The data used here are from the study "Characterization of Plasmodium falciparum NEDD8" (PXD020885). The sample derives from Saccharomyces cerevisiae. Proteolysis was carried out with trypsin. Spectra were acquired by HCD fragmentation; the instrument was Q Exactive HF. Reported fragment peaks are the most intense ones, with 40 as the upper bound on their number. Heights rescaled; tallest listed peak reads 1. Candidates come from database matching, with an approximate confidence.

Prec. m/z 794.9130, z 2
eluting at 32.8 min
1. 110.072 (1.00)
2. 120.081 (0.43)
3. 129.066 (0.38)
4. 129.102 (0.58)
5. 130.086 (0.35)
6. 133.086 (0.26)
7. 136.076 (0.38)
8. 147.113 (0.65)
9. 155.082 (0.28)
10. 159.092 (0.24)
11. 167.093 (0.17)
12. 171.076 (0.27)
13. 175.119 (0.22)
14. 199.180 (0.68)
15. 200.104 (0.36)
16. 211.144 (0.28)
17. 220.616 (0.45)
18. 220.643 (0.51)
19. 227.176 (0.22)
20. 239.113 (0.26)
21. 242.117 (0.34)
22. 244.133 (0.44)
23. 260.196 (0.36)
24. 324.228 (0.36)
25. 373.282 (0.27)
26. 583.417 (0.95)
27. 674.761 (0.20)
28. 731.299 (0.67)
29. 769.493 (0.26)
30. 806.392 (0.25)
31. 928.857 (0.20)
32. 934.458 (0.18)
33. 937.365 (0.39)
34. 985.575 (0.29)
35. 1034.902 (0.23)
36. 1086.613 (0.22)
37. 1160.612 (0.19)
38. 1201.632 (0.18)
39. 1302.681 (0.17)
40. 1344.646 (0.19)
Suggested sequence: AGASTDTSEWPLLLK
Posterior probability: 99%
Elemental formula: C71H113N17O24; Theoretical neutral mass: 1587.8144 Da; Observed mass: 1587.811 Da; Termini: one end was not made by the enzyme
Ions assigned: 129.066 b2, 129.102 y1-H2O, 130.086 y1-NH3, 147.113 y1, 159.092 imm(W), 200.104 b3, 260.196 y2, 324.228 int PLL, 373.282 y3, 583.417 y5, 769.493 y6, 985.575 y8, 1086.613 y9, 1201.632 y10, 1302.681 y11